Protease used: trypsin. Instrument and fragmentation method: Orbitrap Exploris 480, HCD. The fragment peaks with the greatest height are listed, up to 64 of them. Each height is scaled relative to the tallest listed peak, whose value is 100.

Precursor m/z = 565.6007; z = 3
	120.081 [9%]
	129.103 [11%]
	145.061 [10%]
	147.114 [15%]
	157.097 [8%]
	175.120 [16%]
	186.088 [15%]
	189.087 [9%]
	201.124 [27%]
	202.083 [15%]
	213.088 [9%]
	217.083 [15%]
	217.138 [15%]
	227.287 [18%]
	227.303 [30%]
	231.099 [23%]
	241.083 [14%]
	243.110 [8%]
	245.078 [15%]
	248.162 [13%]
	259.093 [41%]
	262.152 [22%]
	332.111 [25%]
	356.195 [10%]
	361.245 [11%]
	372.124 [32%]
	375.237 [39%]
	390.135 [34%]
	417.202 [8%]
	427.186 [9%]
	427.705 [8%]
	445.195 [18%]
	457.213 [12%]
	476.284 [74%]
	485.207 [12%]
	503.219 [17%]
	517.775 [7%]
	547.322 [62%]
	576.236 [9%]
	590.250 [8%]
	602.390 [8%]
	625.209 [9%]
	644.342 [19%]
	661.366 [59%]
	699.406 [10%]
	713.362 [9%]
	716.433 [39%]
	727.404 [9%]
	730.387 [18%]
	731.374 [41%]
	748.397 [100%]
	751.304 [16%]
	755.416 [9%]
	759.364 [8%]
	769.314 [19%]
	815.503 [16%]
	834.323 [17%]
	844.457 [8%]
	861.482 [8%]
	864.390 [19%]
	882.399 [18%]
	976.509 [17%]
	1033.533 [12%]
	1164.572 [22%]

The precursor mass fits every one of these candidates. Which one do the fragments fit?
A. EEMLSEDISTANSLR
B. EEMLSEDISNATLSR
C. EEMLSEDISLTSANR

The answer is B, EEMLSEDISNATLSR. The b and y ions that match come to 11 for A, 14 for B and 10 for C.

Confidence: almost certain
What each peak is:
175.120,y1
186.088,int NA
189.087,int SE-CO
201.124,int LS
202.083,int SN
217.083,int SE
231.099,a2
241.083,b2-H2O
245.078,int ED
259.093,b2
262.152,y2
332.111,int SED
372.124,b3-H2O
375.237,y3
390.135,b3
445.195,int LSED
476.284,y4
485.207,b4-H2O
503.219,b4
547.322,y5
590.250,b5
644.342,y6-NH3
661.366,y6
730.387,y7-H2O
731.374,y7-NH3
748.397,y7
834.323,b7
844.457,y8-NH3
861.482,y8
976.509,y9